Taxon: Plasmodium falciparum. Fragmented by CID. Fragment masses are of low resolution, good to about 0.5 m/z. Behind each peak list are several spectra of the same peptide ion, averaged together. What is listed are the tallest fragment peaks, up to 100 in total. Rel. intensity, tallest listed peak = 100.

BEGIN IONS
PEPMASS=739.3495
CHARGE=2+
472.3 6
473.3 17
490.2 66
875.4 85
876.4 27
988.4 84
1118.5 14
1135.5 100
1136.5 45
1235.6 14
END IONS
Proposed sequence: DQVFLQEQNNDK
How sure: 0.90
PTMs: none; Calculated mass: 1476.6845 Da; Backbone bonds with an ion: 3 of 11; Residues the ladder does not order: D1-V3, Q6-K12
Matched peaks:
  1135.5 y9
  875.4 y7
  988.4 y8
  490.2 y4 or b4
  1136.5 y9 iso1
  876.4 y7 iso1
  473.3 b4-NH3 or y4-NH3
  1118.5 y9-NH3